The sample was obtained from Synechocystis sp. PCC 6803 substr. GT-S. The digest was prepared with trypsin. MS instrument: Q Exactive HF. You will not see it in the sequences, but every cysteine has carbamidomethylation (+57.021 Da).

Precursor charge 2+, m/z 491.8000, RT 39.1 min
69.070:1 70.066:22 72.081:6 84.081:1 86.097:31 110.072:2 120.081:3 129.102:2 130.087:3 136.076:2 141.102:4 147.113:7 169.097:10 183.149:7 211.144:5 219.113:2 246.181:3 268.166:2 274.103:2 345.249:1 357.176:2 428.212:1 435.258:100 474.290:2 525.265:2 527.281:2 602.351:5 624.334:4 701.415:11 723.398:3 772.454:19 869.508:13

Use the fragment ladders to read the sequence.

The precursor appears at m/z 491.8000 with charge 2+; its neutral mass is 981.585 Da.

y ions in order from the C-terminus, measured from water plus a proton (19.018):
y1 147.113: +128.095 = K
y2 246.181: +99.068 = V
y3 345.249: +99.068 = V
y4 474.290: +129.041 = E
y5 602.351: +128.061 = Q
y6 701.415: +99.064 = V
y7 772.454: +71.039 = A
y8 869.508: +97.054 = P
From the last y ion to the intact peptide (MH+): 113.08 = L/I

Matched peptide: IPAVQEVVK. Calculated mass: 981.586 Da. The ladders do not distinguish L from I.

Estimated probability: 0.99
Assigned peaks:
ion	m/z
P immonium	70.066
V immonium	72.081
K-NH3 immonium	84.081
L/I immonium	86.097
y1-H2O	129.102
y1-NH3	130.087
internal PA-CO	141.102
y1	147.113
internal PA	169.097
a2	183.149
b2	211.144
y2	246.181
internal PAV	268.166
y3	345.249
internal VQE	357.176
internal AVQE	428.212
y8++	435.258
y4	474.290
internal PAVQE	525.265
y5	602.351
internal PAVQEV	624.334
y6	701.415
y7	772.454
y8	869.508